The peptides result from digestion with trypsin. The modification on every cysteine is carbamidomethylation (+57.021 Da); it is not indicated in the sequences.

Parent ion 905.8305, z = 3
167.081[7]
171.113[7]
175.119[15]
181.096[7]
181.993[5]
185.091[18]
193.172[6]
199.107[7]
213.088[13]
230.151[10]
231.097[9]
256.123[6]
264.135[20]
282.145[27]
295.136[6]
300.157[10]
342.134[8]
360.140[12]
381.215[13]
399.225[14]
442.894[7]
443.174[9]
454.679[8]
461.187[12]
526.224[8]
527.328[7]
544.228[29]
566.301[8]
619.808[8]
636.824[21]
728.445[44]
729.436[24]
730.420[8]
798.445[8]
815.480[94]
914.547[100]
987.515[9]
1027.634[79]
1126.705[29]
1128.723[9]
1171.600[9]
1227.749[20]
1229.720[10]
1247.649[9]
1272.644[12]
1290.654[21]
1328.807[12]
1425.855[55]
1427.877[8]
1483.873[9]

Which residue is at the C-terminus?
It is arginine (R).

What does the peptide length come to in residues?
The peptide has 25 residues.

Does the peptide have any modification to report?
Modified: yes (acetylation on the N-terminus).

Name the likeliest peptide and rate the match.
1) [Acetyl]-STETTKPSITTTPTTVLVSPNTLKR: 0.99

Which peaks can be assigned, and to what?
| m/z | ion |
|---|---|
| 914.547 | y8+ |
| 815.480 | y7+ |
| 1027.634 | y9+ |
| 1425.855 | y13+ |
| 728.445 | y6+ |
| 1126.705 | y10+ |
| 544.228 | b5-H2O+ |
| 282.145 | int(TTP-H2O) |
| 1290.654 | b12+ |
| 636.824 | b12-H2O++ |
| 1227.749 | y11+ |
| 185.091 | int(PS) |
| 175.119 | y1+ |
| 399.225 | int(PSIT) |
| 213.088 | b2-H2O+ |
| 1328.807 | y12+ |
| 360.140 | b3+ |
| 1272.644 | b12-H2O+ |
| 461.187 | b4+ |
| 300.157 | int(TTP) |
| 230.151 | int(TK) |
| 1171.600 | b11-H2O+ |
| 231.097 | b2+ |
| 443.174 | b4-H2O+ |
| 987.515 | b9+ |
| 798.445 | y7-NH3+ |
| 342.134 | b3-H2O+ |
| 199.107 | int(TP) |
| 171.113 | int(TP-CO) |

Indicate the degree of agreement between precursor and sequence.
We calculate m/z 905.8307, so the error is -0.2 ppm.

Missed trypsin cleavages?
Cleavage was missed after K24, for a total of 1.

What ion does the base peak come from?
The ion observed at m/z 914.547 is y8+. It represents the last 8 residues (VSPNTLKR), charge 1+.